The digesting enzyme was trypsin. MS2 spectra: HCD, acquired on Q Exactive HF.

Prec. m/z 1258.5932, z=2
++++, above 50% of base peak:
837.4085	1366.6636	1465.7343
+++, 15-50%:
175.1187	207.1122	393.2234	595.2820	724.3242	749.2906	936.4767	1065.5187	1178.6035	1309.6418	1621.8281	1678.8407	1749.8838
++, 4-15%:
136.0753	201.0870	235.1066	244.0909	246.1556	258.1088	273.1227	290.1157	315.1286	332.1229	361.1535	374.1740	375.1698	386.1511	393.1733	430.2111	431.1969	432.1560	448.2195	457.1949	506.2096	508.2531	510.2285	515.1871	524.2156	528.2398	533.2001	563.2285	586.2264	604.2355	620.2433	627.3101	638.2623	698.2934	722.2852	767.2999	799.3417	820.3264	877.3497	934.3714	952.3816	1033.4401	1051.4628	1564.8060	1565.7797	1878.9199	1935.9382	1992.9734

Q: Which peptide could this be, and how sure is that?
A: AYTGMGGEAGGVVGMLEVIESDFAR, 99%

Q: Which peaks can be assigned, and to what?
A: Y immonium = 136.0753 | y1 = 175.1187 | internal EA = 201.0870 | a2 = 207.1122 | b2 = 235.1066 | internal GGE = 244.0909 | y2 = 246.1556 | internal GEA = 258.1088 | internal TGM = 290.1157 | internal GGEA = 315.1286 | internal MLE = 374.1740 | b4-H2O = 375.1698 | b4 = 393.1733 | y3 = 393.2234 | internal GMLE = 431.1969 | b5-H2O = 506.2096 | y4 = 508.2531 | b5 = 524.2156 | b6-H2O = 563.2285 | y5 = 595.2820 | b7-H2O = 620.2433 | b7 = 638.2623 | y6 = 724.3242 | b8-H2O = 749.2906 | b8 = 767.2999 | b9-H2O = 820.3264 | y7 = 837.4085 | b10-H2O = 877.3497 | b11-H2O = 934.3714 | y8 = 936.4767 | b11 = 952.3816 | b12-H2O = 1033.4401 | y9 = 1065.5187 | y10 = 1178.6035 | y11 = 1309.6418 | y12 = 1366.6636 | y13 = 1465.7343 | y14 = 1564.8060 | y15 = 1621.8281 | y16 = 1678.8407 | y17 = 1749.8838 | y18 = 1878.9199 | y19 = 1935.9382 | y20 = 1992.9734

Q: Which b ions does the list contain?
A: b2, b4, b5, b7, b8 and b11.

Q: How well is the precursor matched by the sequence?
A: The calculated m/z equals 1258.5934; accordingly, the error equals -0.2 ppm.